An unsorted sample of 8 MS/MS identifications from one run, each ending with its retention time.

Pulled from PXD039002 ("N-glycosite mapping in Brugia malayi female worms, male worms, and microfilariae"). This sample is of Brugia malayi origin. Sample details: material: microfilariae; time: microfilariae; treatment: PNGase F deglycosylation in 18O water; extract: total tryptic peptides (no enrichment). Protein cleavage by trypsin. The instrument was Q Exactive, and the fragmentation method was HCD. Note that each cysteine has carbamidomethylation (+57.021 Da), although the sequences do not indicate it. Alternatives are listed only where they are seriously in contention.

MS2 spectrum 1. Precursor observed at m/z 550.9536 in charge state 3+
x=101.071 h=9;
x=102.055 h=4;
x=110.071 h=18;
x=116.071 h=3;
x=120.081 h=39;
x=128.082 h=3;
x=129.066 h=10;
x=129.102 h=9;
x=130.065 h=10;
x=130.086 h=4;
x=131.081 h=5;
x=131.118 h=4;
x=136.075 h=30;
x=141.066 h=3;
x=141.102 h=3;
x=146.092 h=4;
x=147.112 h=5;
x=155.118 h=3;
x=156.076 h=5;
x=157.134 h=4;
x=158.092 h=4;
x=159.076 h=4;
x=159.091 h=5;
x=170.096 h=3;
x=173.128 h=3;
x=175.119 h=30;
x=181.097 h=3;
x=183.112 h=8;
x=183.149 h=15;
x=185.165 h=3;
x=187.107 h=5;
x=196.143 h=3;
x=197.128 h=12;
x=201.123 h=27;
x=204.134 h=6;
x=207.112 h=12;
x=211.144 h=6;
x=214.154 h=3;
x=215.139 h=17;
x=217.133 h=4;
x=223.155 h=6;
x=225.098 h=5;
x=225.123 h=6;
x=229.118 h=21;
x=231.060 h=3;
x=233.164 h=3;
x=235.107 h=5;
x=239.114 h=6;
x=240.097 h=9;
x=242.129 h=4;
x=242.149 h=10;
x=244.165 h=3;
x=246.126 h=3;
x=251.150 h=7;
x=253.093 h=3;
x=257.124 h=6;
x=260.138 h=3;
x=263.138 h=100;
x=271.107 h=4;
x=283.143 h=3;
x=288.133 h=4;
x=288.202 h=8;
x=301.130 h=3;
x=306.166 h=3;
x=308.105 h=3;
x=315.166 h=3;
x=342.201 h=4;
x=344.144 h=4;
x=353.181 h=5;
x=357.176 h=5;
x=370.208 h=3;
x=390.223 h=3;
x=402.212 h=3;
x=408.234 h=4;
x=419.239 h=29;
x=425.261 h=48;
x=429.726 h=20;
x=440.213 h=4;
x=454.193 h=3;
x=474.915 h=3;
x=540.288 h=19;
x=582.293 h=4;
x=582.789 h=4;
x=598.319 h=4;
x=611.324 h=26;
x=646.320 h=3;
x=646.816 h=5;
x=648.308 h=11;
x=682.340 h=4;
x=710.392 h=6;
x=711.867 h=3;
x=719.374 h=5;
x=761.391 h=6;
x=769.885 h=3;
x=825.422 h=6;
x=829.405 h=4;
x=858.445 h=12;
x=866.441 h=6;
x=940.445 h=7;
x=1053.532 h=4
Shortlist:
- IDIQQLDDVAN(+0.98)HLR (99%)
Fragment annotation:
  175.119 y1
  288.202 y2
  425.261 y3
  540.288 y4
  611.324 y5
  306.166 y5^2+
  710.392 y6
  825.422 y7
  940.445 y8
  1053.532 y9
  711.867 y12^2+
  474.915 y12^3+
  229.118 b2
  342.201 b3
  598.319 b5
  158.092 y1-NH3
  408.234 y3-NH3
  582.293 y10-H2O^2+
  582.789 y10-NH3^2+
  646.320 y11-H2O^2+
  646.816 y11-NH3^2+
  201.123 a2
  344.144 int. LDD
  357.176 int. DIQ
  370.208 int. IQQ
  101.071 Imm-Q
  110.071 Imm-H
tR = 73.5 min

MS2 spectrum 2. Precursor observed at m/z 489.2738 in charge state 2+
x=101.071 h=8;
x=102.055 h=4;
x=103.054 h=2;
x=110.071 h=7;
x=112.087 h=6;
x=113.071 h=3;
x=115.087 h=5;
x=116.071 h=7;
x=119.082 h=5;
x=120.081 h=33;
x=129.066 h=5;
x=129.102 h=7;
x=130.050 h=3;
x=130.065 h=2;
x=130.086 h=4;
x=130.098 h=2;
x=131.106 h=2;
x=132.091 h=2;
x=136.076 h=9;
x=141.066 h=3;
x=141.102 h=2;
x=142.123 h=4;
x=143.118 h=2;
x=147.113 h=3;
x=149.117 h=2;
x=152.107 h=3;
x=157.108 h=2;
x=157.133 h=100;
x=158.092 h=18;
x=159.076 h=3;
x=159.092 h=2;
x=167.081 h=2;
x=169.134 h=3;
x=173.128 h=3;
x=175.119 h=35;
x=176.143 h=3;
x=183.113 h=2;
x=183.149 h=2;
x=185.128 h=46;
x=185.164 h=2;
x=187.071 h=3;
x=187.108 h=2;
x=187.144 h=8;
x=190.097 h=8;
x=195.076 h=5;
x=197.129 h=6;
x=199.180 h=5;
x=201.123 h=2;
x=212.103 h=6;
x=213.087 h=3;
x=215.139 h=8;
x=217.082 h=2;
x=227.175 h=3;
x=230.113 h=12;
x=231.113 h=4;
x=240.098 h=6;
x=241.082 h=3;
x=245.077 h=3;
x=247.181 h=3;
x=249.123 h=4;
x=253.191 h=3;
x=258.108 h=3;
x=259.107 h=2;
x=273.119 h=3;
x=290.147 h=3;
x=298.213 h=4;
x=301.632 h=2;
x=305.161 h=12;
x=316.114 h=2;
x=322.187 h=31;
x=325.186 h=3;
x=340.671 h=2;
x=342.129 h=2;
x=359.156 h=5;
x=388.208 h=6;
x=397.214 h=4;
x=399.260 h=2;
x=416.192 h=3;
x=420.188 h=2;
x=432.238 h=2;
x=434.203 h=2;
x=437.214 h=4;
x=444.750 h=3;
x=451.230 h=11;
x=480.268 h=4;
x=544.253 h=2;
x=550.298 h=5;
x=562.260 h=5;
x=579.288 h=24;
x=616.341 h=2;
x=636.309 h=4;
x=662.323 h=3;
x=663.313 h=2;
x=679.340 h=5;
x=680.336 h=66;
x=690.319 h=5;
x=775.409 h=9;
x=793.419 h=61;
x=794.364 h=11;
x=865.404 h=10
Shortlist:
- ALLTQEFR (99%)
Fragment annotation:
  175.119 y1
  322.187 y2
  451.230 y3
  579.288 y4
  290.147 y4^2+
  680.336 y5
  340.671 y5^2+
  793.419 y6
  397.214 y6^2+
  185.128 b2
  298.213 b3
  399.260 b4
  157.108 y1-H2O
  158.092 y1-NH3
  305.161 y2-NH3
  434.203 y3-NH3
  562.260 y4-NH3
  662.323 y5-H2O
  663.313 y5-NH3
  775.409 y6-H2O
  388.208 y6-H2O^2+
  444.750 y7-H2O^2+
  157.133 a2
  480.268 parent-H2O^2+
  187.144 int. LT-CO
  197.129 int. LT-H2O
  199.180 int. LL-CO
  212.103 int. TQ-H2O
  215.139 int. LT
  227.175 int. LL
  230.113 int. TQ
  240.098 int. QE-H2O
  258.108 int. QE
  359.156 int. TQE
  101.071 Imm-Q
  102.055 Imm-E
  112.087 Imm-R-NH3
  120.081 Imm-F
tR = 53.9 min

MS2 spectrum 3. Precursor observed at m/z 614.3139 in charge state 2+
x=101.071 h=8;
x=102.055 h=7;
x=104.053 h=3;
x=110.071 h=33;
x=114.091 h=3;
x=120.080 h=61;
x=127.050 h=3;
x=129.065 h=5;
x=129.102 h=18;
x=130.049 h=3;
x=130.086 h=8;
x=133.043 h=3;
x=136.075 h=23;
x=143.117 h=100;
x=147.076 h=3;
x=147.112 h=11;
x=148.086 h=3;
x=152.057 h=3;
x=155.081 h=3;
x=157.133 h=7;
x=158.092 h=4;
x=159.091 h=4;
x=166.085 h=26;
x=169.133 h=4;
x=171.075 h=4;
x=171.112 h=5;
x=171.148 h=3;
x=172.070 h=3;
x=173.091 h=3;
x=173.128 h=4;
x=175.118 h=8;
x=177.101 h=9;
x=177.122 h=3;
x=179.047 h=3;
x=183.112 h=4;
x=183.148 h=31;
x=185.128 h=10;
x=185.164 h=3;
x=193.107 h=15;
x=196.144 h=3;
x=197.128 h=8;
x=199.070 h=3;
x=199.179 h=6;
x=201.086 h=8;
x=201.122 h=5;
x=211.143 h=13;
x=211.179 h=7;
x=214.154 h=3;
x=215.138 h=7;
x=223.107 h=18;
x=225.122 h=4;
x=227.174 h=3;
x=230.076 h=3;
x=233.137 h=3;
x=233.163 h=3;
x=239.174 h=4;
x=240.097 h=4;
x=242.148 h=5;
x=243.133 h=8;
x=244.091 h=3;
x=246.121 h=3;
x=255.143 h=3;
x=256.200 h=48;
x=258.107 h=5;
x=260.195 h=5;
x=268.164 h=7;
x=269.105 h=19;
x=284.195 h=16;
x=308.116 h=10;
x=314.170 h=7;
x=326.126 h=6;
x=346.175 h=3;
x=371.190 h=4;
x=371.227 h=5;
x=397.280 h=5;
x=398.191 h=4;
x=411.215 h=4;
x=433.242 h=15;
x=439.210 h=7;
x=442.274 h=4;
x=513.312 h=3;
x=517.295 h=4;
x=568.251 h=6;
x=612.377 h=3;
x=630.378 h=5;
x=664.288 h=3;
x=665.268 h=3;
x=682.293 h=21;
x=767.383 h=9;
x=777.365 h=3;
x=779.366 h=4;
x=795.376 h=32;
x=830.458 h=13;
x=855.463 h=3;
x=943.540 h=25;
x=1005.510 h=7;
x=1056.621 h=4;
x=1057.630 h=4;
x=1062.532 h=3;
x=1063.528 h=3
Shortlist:
- HMGIENLPIGF (99%)
Fragment annotation:
  166.085 y1
  223.107 y2
  433.242 y4
  269.105 b2
  326.126 b3
  439.210 b4
  568.251 b5
  682.293 b6
  795.376 b7
  398.191 b7^2+
  1005.510 b9
  1062.532 b10
  308.116 b3-H2O
  664.288 b6-H2O
  665.268 b6-NH3
  777.365 b7-H2O
  411.215 a4
  767.383 a7
  268.164 int. PIG
  102.055 Imm-E
  104.053 Imm-M
  110.071 Imm-H
  120.080 Imm-F
  1063.528 b10 isotope
tR = 98.6 min

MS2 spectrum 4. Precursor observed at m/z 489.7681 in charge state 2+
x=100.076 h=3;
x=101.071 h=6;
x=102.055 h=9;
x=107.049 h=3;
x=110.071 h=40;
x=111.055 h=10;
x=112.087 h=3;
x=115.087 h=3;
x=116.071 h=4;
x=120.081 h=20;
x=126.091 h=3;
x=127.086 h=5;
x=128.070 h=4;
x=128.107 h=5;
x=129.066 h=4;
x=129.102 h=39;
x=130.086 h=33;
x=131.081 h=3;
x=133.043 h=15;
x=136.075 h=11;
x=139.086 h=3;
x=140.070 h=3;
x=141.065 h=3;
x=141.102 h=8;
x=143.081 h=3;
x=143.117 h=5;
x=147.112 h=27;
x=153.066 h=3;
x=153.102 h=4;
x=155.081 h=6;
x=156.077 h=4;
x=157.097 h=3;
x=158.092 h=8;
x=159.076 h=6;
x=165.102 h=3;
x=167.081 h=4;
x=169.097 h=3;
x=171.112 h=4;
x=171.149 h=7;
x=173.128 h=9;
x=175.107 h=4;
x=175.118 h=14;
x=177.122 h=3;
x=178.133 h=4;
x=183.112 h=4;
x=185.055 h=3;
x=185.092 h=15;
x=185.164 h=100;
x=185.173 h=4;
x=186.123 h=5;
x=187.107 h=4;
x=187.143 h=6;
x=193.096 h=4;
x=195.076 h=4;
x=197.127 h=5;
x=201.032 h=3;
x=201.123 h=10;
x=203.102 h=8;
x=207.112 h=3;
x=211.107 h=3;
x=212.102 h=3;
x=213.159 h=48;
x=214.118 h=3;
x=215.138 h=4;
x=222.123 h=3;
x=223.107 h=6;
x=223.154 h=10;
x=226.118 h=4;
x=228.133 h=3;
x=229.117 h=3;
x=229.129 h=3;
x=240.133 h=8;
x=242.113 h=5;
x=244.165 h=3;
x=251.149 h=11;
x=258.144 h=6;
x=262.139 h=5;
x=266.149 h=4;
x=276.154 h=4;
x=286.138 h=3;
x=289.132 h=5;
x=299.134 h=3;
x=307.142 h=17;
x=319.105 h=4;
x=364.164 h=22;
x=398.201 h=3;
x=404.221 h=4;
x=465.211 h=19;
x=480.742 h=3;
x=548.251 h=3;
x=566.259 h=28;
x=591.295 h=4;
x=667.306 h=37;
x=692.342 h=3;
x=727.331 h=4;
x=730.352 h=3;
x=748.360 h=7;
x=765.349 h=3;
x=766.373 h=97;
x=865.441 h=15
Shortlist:
- IVVTTTGCK (99%)
Fragment annotation:
  147.112 y1
  307.142 y2
  364.164 y3
  465.211 y4
  566.259 y5
  667.306 y6
  766.373 y7
  865.441 y8
  213.159 b2
  129.102 y1-H2O
  130.086 y1-NH3
  289.132 y2-H2O
  548.251 y5-H2O
  748.360 y7-H2O
  185.164 a2
  131.081 int. TG-CO
  141.065 int. TG-H2O
  159.076 int. TG
  173.128 int. VT-CO
  175.107 int. TT-CO
  183.112 int. VT-H2O
  185.092 int. TT-H2O
  201.123 int. VT
  203.102 int. TT
  319.105 int. TGC
  133.043 Imm-C(cam)
tR = 26.9 min

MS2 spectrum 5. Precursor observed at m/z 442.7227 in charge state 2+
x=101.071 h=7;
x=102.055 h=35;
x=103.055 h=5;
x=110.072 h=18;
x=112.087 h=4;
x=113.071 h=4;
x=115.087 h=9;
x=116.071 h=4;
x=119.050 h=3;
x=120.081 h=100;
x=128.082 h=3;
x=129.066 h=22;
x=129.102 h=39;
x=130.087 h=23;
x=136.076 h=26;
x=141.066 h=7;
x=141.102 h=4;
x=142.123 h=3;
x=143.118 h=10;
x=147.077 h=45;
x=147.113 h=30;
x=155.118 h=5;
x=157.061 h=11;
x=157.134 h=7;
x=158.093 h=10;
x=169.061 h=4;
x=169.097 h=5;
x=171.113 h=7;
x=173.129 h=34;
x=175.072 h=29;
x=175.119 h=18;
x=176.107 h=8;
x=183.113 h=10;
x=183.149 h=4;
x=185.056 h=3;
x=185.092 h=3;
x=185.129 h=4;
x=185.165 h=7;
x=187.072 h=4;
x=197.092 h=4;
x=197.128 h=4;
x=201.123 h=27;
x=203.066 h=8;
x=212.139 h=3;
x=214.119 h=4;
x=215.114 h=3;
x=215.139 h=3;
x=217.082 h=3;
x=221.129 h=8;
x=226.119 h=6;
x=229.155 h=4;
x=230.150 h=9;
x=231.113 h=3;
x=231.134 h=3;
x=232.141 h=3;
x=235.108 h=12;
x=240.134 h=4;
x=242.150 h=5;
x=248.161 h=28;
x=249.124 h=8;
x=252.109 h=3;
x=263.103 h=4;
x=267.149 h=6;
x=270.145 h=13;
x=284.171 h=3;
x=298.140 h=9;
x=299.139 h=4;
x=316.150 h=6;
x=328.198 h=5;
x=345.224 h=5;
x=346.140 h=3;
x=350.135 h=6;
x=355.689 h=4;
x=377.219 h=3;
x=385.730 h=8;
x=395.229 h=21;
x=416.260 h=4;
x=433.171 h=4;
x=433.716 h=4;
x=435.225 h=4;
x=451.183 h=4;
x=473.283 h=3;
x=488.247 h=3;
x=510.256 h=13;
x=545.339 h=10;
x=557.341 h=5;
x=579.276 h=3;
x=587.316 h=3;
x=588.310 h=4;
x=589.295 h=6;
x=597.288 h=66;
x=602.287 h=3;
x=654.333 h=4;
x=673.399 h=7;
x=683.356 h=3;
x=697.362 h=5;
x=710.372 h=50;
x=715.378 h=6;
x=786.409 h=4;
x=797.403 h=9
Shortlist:
- SSLSDFTK (99%)
Fragment annotation:
  147.113 y1
  248.161 y2
  395.229 y3
  510.256 y4
  597.288 y5
  710.372 y6
  355.689 y6^2+
  797.403 y7
  175.072 b2
  129.102 y1-H2O
  130.087 y1-NH3
  230.150 y2-H2O
  231.134 y2-NH3
  377.219 y3-H2O
  579.276 y5-H2O
  157.061 b2-H2O
  270.145 b3-H2O
  147.077 a2
  433.716 parent-H2O^2+
  173.129 int. SL-CO
  183.113 int. SL-H2O
  185.056 int. SD-H2O
  201.123 int. SL
  203.066 int. SD
  221.129 int. FT-CO
  231.113 int. FT-H2O
  235.108 int. DF-CO
  249.124 int. FT
  263.103 int. DF
  298.140 int. LSD-H2O
  316.150 int. LSD
  350.135 int. SDF
  451.183 int. SDFT
  120.081 Imm-F
tR = 39.5 min

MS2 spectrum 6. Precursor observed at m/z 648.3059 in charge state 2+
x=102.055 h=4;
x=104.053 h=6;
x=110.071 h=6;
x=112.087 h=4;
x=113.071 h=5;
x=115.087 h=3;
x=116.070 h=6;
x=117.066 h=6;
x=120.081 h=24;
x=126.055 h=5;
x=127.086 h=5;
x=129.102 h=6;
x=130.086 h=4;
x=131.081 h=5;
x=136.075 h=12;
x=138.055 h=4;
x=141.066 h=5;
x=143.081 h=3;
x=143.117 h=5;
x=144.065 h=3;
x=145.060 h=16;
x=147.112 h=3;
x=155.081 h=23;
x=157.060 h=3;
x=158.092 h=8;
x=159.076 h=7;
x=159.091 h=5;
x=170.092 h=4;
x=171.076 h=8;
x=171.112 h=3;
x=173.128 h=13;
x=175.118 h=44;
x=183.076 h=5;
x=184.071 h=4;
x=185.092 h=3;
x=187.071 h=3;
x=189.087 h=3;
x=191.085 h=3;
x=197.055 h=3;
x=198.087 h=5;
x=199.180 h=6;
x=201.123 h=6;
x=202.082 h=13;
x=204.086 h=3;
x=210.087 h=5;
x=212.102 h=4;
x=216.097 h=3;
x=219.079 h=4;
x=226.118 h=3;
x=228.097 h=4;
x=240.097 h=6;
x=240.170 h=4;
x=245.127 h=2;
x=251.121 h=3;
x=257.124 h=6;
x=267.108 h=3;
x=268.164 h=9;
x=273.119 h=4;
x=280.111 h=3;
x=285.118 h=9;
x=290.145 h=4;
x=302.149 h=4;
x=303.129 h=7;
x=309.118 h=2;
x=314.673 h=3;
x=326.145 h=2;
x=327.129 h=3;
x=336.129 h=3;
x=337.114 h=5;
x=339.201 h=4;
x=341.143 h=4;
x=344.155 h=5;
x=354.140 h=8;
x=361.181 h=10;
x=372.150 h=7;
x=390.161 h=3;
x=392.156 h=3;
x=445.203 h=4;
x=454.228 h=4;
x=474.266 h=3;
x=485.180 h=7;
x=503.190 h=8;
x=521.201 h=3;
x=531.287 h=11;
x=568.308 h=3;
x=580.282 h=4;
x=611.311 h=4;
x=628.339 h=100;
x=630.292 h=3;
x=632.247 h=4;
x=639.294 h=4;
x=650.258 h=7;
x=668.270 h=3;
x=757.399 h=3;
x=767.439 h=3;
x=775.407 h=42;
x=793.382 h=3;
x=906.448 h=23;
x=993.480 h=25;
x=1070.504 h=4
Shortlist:
- SGGTSMFPGIADR (99%)
Fragment annotation:
  175.118 y1
  290.145 y2
  361.181 y3
  474.266 y4
  531.287 y5
  628.339 y6
  314.673 y6^2+
  775.407 y7
  906.448 y8
  993.480 y9
  145.060 b2
  202.082 b3
  303.129 b4
  390.161 b5
  521.201 b6
  668.270 b7
  158.092 y1-NH3
  273.119 y2-NH3
  344.155 y3-NH3
  611.311 y6-NH3
  757.399 y7-H2O
  184.071 b3-H2O
  285.118 b4-H2O
  372.150 b5-H2O
  503.190 b6-H2O
  650.258 b7-H2O
  117.066 a2
  639.294 parent-H2O^2+
  127.086 int. PG-CO
  131.081 int. GT-CO
  141.066 int. GT-H2O
  143.117 int. GI-CO
  155.081 int. PG
  159.076 int. GT
  171.076 int. TS-H2O
  171.112 int. GI
  187.071 int. AD
  189.087 int. TS
  191.085 int. SM-CO
  198.087 int. GGT-H2O
  216.097 int. GGT
  219.079 int. SM
  245.127 int. FP
  268.164 int. PGI
  302.149 int. FPG
  339.201 int. PGIA
  454.228 int. PGIAD
  104.053 Imm-M
  112.087 Imm-R-NH3
  120.081 Imm-F
tR = 61.8 min

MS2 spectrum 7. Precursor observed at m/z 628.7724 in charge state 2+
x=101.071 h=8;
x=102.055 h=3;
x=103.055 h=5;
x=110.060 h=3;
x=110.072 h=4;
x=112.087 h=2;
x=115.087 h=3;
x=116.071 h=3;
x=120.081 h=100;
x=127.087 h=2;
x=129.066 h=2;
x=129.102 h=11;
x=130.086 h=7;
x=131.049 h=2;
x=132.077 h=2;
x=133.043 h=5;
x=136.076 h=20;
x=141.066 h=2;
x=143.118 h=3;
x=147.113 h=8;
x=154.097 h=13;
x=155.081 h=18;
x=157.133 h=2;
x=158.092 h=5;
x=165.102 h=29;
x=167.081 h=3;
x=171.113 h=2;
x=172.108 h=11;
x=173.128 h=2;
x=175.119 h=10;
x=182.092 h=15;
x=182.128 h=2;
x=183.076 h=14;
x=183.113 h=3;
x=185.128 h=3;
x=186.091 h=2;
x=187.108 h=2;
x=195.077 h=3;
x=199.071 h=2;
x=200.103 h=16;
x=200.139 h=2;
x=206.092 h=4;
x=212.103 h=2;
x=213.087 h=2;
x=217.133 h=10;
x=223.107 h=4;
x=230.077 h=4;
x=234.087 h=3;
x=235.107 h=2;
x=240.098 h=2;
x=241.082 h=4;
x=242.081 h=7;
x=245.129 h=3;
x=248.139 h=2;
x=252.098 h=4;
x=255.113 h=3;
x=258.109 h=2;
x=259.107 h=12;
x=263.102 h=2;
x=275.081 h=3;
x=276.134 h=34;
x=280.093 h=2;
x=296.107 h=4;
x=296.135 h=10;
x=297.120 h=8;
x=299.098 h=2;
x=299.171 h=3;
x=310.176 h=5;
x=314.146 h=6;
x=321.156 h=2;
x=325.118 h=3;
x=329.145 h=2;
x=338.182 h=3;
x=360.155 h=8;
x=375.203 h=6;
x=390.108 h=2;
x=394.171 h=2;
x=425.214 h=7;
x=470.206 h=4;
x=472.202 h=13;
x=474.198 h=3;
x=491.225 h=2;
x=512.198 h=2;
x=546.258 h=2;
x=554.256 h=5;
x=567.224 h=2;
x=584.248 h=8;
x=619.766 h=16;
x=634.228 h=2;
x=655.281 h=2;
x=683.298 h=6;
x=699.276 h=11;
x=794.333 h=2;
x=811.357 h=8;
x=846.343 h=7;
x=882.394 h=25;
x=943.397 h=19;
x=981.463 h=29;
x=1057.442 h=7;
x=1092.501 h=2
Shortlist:
- QANPFDNCYK (99%)
Fragment annotation:
  147.113 y1
  310.176 y2
  470.206 y3
  584.248 y4
  699.276 y5
  846.343 y6
  943.397 y7
  472.202 y7^2+
  1057.442 y8
  200.103 b2
  314.146 b3
  129.102 y1-H2O
  130.086 y1-NH3
  567.224 y4-NH3
  182.092 b2-H2O
  183.076 b2-NH3
  296.135 b3-H2O
  297.120 b3-NH3
  394.171 b4-NH3
  655.281 b6-H2O
  101.071 a1
  172.108 a2
  619.766 parent-H2O^2+
  212.103 int. NP
  217.133 int. PF-CO
  230.077 int. DN
  235.107 int. FD-CO
  245.129 int. PF
  263.102 int. FD
  275.081 int. NC
  360.155 int. PFD
  390.108 int. DNC
  474.198 int. NPFD
  634.228 int. PFDNC
  120.081 Imm-F
  133.043 Imm-C(cam)
  136.076 Imm-Y
tR = 42.1 min

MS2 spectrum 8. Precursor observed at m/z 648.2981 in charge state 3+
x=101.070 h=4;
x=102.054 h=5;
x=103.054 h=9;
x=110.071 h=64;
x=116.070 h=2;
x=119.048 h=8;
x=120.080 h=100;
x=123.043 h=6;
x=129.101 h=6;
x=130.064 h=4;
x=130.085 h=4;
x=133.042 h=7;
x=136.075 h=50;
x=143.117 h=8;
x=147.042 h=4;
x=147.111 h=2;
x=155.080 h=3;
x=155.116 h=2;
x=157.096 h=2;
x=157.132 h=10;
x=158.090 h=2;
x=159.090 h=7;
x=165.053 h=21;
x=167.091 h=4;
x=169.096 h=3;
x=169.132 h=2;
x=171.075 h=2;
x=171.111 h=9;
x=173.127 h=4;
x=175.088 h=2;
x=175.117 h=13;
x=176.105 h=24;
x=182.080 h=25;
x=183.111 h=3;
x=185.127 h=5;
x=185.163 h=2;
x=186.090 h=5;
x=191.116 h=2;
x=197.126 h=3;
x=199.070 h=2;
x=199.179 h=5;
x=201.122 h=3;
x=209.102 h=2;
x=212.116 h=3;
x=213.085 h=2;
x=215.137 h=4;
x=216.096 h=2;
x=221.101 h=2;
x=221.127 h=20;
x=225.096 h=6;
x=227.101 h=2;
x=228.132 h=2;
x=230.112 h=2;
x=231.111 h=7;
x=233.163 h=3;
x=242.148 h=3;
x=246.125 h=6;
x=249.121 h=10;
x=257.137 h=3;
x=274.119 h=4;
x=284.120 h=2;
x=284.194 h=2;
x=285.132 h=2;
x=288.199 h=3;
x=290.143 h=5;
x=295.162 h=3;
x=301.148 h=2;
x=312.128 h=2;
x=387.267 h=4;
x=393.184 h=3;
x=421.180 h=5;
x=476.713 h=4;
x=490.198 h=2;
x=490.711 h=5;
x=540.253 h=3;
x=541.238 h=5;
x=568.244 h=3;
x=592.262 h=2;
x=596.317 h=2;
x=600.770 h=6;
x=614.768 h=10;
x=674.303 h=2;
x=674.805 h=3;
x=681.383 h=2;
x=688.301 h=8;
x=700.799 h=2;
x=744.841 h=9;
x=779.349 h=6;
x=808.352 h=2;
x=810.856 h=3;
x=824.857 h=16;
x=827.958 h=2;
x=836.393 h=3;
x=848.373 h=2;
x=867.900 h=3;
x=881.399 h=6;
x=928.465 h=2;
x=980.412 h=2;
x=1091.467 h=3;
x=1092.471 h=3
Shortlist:
- FTFTSHSPGEHFICLY (99%)
Fragment annotation:
  182.080 y1
  295.162 y2
  249.121 b2
  808.352 b7
  1091.467 b10
  614.768 b11^2+
  688.301 b12^2+
  744.841 b13^2+
  824.857 b14^2+
  881.399 b15^2+
  231.111 b2-H2O
  221.127 a2
  155.080 int. PG
  225.096 int. SH
  246.125 int. IC-CO
  257.137 int. HF-CO
  274.119 int. IC
  284.120 int. PGE
  285.132 int. HF
  312.128 int. SHS
  421.180 int. PGEH
  568.244 int. PGEHF
  102.054 Imm-E
  110.071 Imm-H
  120.080 Imm-F
  133.042 Imm-C(cam)
  136.075 Imm-Y
  1092.471 b10 isotope
tR = 132.9 min